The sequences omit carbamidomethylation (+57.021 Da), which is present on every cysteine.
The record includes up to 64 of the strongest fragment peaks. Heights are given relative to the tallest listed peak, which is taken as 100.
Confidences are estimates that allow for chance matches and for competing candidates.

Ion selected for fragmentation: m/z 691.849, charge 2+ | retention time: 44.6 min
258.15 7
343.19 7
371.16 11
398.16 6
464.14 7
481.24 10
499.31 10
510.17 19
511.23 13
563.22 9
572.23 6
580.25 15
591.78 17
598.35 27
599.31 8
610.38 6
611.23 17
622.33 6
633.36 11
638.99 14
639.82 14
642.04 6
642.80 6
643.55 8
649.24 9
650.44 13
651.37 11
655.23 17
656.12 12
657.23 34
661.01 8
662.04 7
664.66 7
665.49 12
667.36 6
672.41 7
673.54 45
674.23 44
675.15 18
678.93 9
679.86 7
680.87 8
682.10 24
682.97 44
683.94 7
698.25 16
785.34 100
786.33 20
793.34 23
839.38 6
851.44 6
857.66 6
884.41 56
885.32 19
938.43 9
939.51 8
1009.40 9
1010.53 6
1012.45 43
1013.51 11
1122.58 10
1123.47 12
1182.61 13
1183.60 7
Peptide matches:
#1 SLGLQVSSTGYDR [confident]
Molecular formula: C58H95N17O22 | Monoisotopic mass: 1381.6838 Da | Intensity explained: 50% | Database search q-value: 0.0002 | Precursor neutral mass: 1381.683 Da | Stretches of unproven order: S1-L2, G10-R13
Peak identities:
258.15 7 b3
343.19 7 a4
371.16 11 b4
398.16 6 unassigned
464.14 7 unassigned
481.24 10 b5-H2O
499.31 10 b5
510.17 19 y4
511.23 13 unassigned
563.22 9 y10++
572.23 6 unassigned
580.25 15 b6-H2O
591.78 17 y11++
598.35 27 b6
599.31 8 b6 isotope
610.38 6 unassigned
611.23 17 y5
622.33 6 unassigned
633.36 11 unassigned
638.99 14 unassigned
639.82 14 unassigned
642.04 6 unassigned
642.80 6 unassigned
643.55 8 unassigned
649.24 9 unassigned
650.44 13 unassigned
651.37 11 unassigned
655.23 17 unassigned
656.12 12 unassigned
657.23 34 unassigned
661.01 8 unassigned
662.04 7 unassigned
664.66 7 unassigned
665.49 12 unassigned
667.36 6 b7-H2O
672.41 7 unassigned
673.54 45 unassigned
674.23 44 unassigned
675.15 18 unassigned
678.93 9 unassigned
679.86 7 unassigned
680.87 8 unassigned
682.10 24 unassigned
682.97 44 p-H2O++
683.94 7 unassigned
698.25 16 y6
785.34 100 y7
786.33 20 y7 isotope
793.34 23 unassigned
839.38 6 unassigned
851.44 6 unassigned
857.66 6 unassigned
884.41 56 y8
885.32 19 y8 isotope
938.43 9 unassigned
939.51 8 unassigned
1009.40 9 unassigned
1010.53 6 unassigned
1012.45 43 y9
1013.51 11 y9 isotope
1122.58 10 unassigned
1123.47 12 unassigned
1182.61 13 y11
1183.60 7 y11 isotope

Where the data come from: The proteins were cleaved with trypsin. These are CID spectra. MS2 resolution: low (0.5 m/z tolerance).